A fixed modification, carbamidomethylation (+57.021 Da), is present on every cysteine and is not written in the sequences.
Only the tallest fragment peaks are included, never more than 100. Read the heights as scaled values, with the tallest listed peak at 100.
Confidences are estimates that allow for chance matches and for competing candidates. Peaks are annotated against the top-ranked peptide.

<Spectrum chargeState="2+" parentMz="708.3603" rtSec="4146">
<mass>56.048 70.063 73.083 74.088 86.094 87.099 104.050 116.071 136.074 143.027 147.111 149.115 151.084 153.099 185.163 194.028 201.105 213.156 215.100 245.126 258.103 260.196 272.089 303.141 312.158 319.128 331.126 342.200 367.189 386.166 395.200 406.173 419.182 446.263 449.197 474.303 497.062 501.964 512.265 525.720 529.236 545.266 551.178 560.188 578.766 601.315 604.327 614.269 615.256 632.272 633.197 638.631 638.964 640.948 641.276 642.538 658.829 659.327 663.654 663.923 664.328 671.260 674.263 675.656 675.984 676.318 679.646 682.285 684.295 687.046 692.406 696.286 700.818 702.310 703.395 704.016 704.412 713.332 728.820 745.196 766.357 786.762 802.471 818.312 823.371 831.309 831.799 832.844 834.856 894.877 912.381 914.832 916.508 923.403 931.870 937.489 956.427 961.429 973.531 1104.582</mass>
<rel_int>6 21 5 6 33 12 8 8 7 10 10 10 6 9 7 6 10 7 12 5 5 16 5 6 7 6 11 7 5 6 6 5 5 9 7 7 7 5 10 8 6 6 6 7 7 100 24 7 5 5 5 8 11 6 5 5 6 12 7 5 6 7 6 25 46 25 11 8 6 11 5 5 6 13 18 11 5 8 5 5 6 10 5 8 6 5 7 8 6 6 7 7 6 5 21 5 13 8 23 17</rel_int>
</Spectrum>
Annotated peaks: 147.111 (y1 +K) | 446.263 (y4 +IEG) | 604.327 (y6 +GT) | 703.395 (y7 +V) | 802.471 (y8 +V) | 916.508 (y9 +N) | 973.531 (y10 +G) | 1104.582 (y11 +M) | 601.315 (y12 2+ +P) | 658.829 (y13 2+ +D) | 215.100 (b2 +VD) | 312.158 (b3 +P) | 614.269 (b6 +MGN) | 713.332 (b7 +V) | 70.063 (imm P) | 86.094 (imm L/I) | 104.050 (imm M)
Peptide call: VDPMGNVVGTIEGK
Confidence in the match: 90%
Precursor mass error: -4.6 ppm
Matched intensity: 32%
Cleavages seen: 10 of 13
Protein: Endoglucanase (frvX, I3R2Q9)
Protein positions: 41-54
Taxon: Haloferax mediterranei
Measured neutral mass: 1414.706 Da

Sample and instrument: The sample analysed here came from Haloferax mediterranei ATCC 33500. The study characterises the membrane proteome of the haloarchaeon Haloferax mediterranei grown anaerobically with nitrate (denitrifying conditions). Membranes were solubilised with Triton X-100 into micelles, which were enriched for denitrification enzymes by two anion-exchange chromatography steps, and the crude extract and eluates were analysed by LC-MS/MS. Conditions of this sample: strain: R-4 (ATCC 33500); material: membrane fraction (detergent micelles); genotype: wild type; treatment: anaerobic with 50 mM nitrate (denitrifying); time: 6 days anaerobic incubation; medium: 20% salt water with 0.5% yeast extract; extract: Triton X-100 solubilised membrane proteins; method: reversed-phase peptide LC, positive ESI QTOF, Auto MS/MS. Digestion: trypsin. The data were collected using CID fragmentation.